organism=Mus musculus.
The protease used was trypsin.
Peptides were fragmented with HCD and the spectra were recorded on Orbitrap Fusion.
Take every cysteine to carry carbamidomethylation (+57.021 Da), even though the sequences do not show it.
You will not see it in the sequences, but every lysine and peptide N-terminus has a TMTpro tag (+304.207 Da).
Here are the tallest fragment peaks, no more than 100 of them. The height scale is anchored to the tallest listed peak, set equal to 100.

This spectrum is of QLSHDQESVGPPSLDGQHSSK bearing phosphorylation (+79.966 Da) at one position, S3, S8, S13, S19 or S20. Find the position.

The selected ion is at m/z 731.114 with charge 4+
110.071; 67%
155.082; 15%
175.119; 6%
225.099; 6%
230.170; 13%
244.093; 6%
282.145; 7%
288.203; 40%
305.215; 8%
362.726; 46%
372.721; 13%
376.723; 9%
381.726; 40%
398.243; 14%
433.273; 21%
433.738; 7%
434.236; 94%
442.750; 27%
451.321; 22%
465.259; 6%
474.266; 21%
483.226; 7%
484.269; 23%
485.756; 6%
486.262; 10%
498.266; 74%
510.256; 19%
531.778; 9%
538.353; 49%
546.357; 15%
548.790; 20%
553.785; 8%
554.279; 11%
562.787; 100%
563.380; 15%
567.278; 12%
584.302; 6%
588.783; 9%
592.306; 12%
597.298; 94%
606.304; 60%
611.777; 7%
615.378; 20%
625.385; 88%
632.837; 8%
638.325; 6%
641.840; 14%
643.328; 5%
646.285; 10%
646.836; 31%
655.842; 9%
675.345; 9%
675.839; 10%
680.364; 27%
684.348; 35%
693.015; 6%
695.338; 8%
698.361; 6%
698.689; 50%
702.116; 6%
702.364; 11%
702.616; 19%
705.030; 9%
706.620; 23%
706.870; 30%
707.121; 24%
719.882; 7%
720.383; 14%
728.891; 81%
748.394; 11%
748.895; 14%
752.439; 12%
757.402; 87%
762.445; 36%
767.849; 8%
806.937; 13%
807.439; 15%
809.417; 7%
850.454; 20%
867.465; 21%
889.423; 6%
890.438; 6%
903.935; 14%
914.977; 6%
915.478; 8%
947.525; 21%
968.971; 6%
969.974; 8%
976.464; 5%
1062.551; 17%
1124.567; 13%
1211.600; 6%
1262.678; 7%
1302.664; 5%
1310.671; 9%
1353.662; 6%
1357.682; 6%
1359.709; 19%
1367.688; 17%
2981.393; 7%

The answer is S3, corresponding to QLS(+79.97)HDQESVGPPSLDGQHSSK. Putting the modification on S3 matches b5++ at 483.226, b7++ at 611.777 and y14++ at 850.454; putting it on S8 does not. The ion evidence from y10++ at 680.364, y11++ at 728.891 and y12++ at 757.402 matches a modified S3 and not a modification on S13. Judged by y3 at 625.385, y11++ at 728.891 and y12++ at 757.402, the fit is to S3 and not to S19.

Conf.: near certain, 99%
Annotation: 110.071 is immonium H, 155.082 is GP internal, 225.099 is HS internal, 244.093 is DQ internal, 282.145 is PPS internal, 305.215 is whole tag, 372.721 is y4-H2O++, 376.723 is b4-H3PO4++, 381.726 is y4++, 433.273 is b1, 434.236 is b5-H3PO4++, 451.321 is y1, 465.259 is y6-H2O++, 474.266 is y6++, 483.226 is b5++, 486.262 is y11+++, 498.266 is b6-H3PO4++, 510.256 is PPSLD internal, 531.778 is y7++, 538.353 is y2, 546.357 is b2, 562.787 is b7-H3PO4++, 567.278 is PPSLDG internal, 606.304 is b8-H3PO4++, 611.777 is b7++, 615.378 is b3-H3PO4, 625.385 is y3, 646.285 is b8-H2O++, 655.842 is b9-H3PO4++, 680.364 is y10++, 684.348 is b10-H3PO4++, 706.620 is precursor-H3PO4++++, 706.870 is precursor-H3PO4++++ M+1, 707.121 is precursor-H3PO4++++ M+2, 719.882 is y11-H2O++, 720.383 is y11-NH3++, 728.891 is y11++, 748.394 is y12-H2O++, 748.895 is y12-NH3++, 752.439 is b4-H3PO4, 757.402 is y12++, 762.445 is y4, 806.937 is y13++, 807.439 is y13++ M+1, 850.454 is y14++, 867.465 is b5-H3PO4, 914.977 is y15++, 915.478 is y15++ M+1, 947.525 is y6, 1062.551 is y7, 1124.567 is b7-H3PO4, 1211.600 is b8-H3PO4, 1262.678 is y9, 1310.671 is b9-H3PO4, 1359.709 is y10, 1367.688 is b10-H3PO4